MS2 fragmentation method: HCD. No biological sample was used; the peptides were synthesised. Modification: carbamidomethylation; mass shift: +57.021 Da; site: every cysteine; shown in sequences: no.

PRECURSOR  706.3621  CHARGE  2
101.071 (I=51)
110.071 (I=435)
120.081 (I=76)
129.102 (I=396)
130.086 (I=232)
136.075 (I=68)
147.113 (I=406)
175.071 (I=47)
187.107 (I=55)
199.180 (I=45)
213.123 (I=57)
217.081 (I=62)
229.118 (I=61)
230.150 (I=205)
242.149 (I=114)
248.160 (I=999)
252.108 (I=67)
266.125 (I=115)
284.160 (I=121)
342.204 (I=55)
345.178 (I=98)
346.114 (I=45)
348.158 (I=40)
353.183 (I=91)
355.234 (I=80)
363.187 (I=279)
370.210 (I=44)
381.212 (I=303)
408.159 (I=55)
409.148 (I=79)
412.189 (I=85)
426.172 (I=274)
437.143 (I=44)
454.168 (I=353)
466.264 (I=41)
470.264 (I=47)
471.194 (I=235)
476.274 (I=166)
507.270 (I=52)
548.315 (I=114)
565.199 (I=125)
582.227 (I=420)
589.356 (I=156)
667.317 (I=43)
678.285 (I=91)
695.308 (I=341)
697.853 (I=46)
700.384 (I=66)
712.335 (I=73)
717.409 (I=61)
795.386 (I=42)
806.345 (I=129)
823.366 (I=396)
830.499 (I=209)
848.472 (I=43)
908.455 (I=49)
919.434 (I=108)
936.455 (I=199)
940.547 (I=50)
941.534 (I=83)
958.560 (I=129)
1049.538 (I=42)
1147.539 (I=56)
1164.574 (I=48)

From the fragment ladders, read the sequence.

The precursor is at m/z 706.3621, its charge is 2+, and its neutral mass is 1410.710 Da.

y series, read from the C-terminus, beginning at water plus a proton (19.018):
y1 147.113: +128.095 = K
y2 248.160: +101.047 = T
y3 363.187: +115.027 = D
y4 476.274: +113.087 = L/I
y5 589.356: +113.082 = L/I
y6 717.409: +128.053 = Q
y7 830.499: +113.090 = L/I
y8 958.560: +128.061 = Q
Whole peptide (MH+) minus the last y ion: 453.16 = residues left unassigned

b-ion ladder, read starting at the N-terminus, from a single proton (1.007):
b 454.168: +453.161 = residues left unassigned
b 582.227: +128.059 = Q
b 695.308: +113.081 = L/I
b 823.366: +128.058 = Q
b 936.455: +113.089 = L/I
b 1049.538: +113.083 = L/I
b 1164.574: +115.036 = D
Interval from the last b ion to the full peptide (MH+ less H2O): 229.13 = a gap that fits K + T (order open)

What the steps support is <453.161>QLQLLDTK; they leave the rest open. I and L are not distinguished.

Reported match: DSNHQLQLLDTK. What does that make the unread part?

DSNH accounts for the 453.161 gap (calc. 453.161).
Peptide mass: 1410.710 Da (calculated).

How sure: 0.99
Fragment matches:
248.16	y(2)+
110.07	imm. H
582.23	b(5)+
147.11	y(1)+
129.10	y(1)-H2O+
823.37	b(7)+
454.17	b(4)+
695.31	b(6)+
363.19	y(3)+
426.17	a(4)+
130.09	y(1)-NH3+
830.50	y(7)+
230.15	y(2)-H2O+
936.46	b(8)+
476.27	y(4)+
589.36	y(5)+
806.35	b(7)-NH3+
958.56	y(8)+
565.20	b(5)-NH3+
266.13	HQ internal
548.32	y(9)++
242.15	QL internal
919.43	b(8)-NH3+
345.18	y(3)-H2O+
678.29	b(6)-NH3+
412.19	b(7)++
941.53	y(8)-NH3+
355.23	LQL internal
252.11	NH internal
700.38	y(6)-NH3+
217.08	DT internal
229.12	LD internal
717.41	y(6)+
1147.54	b(10)-NH3+
342.20	LLD internal
507.27	HQLQ internal
101.07	imm. Q
940.55	y(8)-H2O+
908.46	a(8)+
1164.57	b(10)+
470.26	QLLD internal
175.07	a(2)+
697.85	parent-NH3++
437.14	b(4)-NH3+
370.21	QLQ internal
667.32	a(6)+
1049.54	b(9)+
348.16	b(6)++